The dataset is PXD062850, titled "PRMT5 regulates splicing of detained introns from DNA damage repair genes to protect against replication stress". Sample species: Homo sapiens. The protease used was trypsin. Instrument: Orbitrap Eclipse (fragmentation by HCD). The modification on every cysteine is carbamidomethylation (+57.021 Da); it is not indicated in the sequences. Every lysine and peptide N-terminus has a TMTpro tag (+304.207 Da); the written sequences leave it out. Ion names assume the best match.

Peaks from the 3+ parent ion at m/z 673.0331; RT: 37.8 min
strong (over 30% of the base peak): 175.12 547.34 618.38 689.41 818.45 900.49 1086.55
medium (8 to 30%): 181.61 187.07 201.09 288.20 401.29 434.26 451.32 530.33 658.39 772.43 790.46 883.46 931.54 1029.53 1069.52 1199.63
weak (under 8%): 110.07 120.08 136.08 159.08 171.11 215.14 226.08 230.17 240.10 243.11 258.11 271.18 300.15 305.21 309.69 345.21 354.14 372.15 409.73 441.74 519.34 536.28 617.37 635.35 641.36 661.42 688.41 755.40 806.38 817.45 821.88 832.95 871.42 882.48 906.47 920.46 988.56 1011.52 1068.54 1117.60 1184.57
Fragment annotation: y(1) +R (175.12); y(2) +I (288.20); y(3) +L (401.29); y(4) +E (530.33); y(5) +Q (658.39); y(6) +N (772.43); y(7) +Q (900.49); y(8) +E (1029.53); y(9) +G (1086.55); y(10) +L (1199.63); b(1) +E (434.26); b(2) +I (547.34); b(3) +A (618.38); b(4) +A (689.41); b(5) +E (818.45); b(6) +L (931.54); b(7) +G (988.56); b(8) +E (1117.60); y(2)-NH3 (271.18); y(5)-NH3 (641.36); y(6)-NH3 (755.40); y(7)-H2O (882.48); y(7)-NH3 (883.46); y(7)-H2O^2 (441.74); y(8)-H2O (1011.52); y(9)-H2O (1068.54); y(9)-NH3 (1069.52); a(2) (519.34); a(4) (661.42); a(5) (790.46); int. GE-CO (159.08); int. LG (171.11); int. GE (187.07); int. AE (201.09); int. EQ-H2O (240.10); int. QN (243.11); int. EQ (258.11); int. ELG (300.15); int. EQN-H2O (354.14); int. EQN (372.15); cleaved tag (305.21)
Potential peptides:
  EIAAELGEQNQELIR 99%
Modified residues: only the fixed ones; Molecular formula: C80[13C]7H146N22[15N]2O30; Calculated mass: 2016.0812 Da; Intensity explained: 86%; Cleavages seen: 14 of 14; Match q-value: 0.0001; Protein match: Nucleolar protein 9 (NOP9, Q86U38); Location: 579-593; Organism: Homo sapiens; Residues whose order the peaks leave open: none